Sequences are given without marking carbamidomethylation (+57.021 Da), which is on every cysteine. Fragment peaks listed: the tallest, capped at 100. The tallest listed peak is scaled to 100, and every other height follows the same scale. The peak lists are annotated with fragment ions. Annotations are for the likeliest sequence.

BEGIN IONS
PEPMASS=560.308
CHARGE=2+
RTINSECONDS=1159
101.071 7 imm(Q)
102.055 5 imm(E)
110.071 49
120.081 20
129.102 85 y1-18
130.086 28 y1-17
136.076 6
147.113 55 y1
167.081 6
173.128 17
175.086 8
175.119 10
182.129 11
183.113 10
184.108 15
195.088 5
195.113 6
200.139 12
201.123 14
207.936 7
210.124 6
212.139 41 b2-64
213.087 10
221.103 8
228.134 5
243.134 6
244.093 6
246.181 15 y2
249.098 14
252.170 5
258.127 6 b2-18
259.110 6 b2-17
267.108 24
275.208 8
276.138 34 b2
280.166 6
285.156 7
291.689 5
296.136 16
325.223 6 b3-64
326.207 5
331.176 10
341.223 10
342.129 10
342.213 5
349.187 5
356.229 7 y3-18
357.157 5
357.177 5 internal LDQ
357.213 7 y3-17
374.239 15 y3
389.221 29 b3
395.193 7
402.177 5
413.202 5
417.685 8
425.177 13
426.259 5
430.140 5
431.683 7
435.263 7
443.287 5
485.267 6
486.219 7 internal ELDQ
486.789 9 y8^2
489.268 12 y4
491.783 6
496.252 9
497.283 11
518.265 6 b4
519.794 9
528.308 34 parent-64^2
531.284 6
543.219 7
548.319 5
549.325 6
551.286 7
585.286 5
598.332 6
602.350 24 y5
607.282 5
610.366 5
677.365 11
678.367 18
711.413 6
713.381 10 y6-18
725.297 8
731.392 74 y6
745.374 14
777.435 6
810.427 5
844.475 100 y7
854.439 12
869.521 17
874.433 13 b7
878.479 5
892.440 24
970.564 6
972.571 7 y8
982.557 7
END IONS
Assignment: M(+15.99)KIELDQVK
ID confidence: 0.99
Other contenders: none
PTMs: oxidation on M1
Chemical formula: C48H86N12O16S
Matched intensity: 49%
Organism: Homo sapiens
Observed mass: 1118.601 Da
Likely interfering peptide: RKPDIVTPNGLNVKK, charge 3, m/z 560.34; its peaks: y2 275.208, b4 497.283, b5 610.366, y8 869.521, y9 970.564

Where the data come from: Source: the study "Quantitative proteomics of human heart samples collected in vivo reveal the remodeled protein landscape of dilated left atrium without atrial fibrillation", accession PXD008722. The sample was taken from Homo sapiens. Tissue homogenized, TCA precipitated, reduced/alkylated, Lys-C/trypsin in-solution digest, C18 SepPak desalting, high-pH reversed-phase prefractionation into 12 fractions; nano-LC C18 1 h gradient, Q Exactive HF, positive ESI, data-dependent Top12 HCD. Conditions of this sample: material: right atrium biopsy; clinical group: mitral valve regurgitation; fraction: 10. The digest was prepared with trypsin. Fragmentation = HCD.